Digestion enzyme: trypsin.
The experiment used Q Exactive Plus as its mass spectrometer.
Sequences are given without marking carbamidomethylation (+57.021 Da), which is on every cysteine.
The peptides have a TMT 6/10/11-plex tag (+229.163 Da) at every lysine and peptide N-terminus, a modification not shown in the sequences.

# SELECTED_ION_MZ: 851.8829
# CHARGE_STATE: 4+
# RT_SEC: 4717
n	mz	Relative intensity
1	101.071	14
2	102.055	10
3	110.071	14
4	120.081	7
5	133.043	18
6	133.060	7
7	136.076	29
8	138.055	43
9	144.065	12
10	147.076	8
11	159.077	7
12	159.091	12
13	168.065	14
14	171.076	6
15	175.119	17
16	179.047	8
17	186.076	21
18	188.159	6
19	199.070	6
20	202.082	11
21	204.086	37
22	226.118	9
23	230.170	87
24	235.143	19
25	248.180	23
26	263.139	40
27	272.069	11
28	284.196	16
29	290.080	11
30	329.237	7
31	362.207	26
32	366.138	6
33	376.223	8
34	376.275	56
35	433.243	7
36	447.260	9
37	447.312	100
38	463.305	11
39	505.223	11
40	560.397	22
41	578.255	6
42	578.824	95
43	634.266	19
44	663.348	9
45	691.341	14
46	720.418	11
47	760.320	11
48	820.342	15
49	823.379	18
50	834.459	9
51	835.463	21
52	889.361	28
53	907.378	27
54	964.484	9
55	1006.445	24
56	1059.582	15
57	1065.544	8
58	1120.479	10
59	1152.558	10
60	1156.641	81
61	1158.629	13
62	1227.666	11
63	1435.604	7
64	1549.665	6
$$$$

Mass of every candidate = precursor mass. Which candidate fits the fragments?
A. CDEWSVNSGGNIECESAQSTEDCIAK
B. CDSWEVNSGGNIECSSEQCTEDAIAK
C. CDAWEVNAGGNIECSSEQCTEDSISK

Choice A, CDEWSVNSGGNIECESAQSTEDCIAK. Compare the matched b and y ions: 15 for A, 8 for B and 3 for C.

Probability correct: 99%
Annotation:
447.312 y2
230.170 intact tag
376.275 y1
889.361 b5-H2O
907.378 b5
362.207 a1
1006.445 b6
560.397 y3
835.463 y5
634.266 b3
133.043 immonium C(cam)
820.342 b4
101.071 immonium Q
159.091 immonium W
720.418 y4
202.082 int. SGG
505.223 b2
1120.479 b7
102.055 immonium E
1152.558 y8
964.484 y6
1065.544 y7
1435.604 b11